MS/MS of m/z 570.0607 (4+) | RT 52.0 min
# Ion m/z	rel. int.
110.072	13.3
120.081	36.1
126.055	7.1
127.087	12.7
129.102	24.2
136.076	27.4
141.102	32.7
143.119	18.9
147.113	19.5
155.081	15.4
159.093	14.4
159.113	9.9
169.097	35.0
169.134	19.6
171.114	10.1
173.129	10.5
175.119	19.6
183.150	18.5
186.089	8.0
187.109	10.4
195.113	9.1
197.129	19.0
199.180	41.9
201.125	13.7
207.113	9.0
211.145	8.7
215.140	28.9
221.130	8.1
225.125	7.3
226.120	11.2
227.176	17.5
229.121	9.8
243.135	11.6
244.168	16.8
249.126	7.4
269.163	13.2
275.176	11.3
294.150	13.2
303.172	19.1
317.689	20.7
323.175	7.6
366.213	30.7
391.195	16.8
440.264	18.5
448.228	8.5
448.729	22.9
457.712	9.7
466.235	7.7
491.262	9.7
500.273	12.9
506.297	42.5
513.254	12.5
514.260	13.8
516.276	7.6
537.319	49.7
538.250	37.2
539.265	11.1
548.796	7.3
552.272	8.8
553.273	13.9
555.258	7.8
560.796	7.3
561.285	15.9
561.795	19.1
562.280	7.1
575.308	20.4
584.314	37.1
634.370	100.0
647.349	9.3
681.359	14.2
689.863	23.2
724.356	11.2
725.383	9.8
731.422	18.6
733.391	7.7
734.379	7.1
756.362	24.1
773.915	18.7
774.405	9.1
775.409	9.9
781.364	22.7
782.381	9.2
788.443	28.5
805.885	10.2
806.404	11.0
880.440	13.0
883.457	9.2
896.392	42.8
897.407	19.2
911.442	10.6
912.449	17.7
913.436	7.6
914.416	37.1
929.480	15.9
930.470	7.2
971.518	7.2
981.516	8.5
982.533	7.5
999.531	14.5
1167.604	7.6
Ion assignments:
y6	634.370
y5	537.319
b11(2+)	584.314
Imm-F	120.081
b2	169.097
a2	141.102
y7(2+)	366.213
y8	788.443
y6(2+)	317.689
b11-H2O(2+)	575.308
y1	175.119
b15(2+)	773.915
y7	731.422
y4	440.264
b13(2+)	681.359
y5(2+)	269.163
b5	466.235
b11	1167.604
int. PPQ	323.175
Candidate peptides: {"PAPAETLRPFSPPQGPPPPPAR": 0.90}
Modifications: none
Molecular formula: C105H161N29O28
Precursor mass error: +3.1 ppm
Bond coverage: 10 of 21
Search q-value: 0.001

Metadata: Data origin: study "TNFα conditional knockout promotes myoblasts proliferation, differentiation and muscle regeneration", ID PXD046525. Species: Mus musculus. Experimental condition: material: primary myoblasts; genotype: floxed control (Tnf flox); time: 2 days differentiation; extract: nuclear protein fraction. Digestion enzyme: trypsin. Acquired on Orbitrap Exploris 480 with HCD.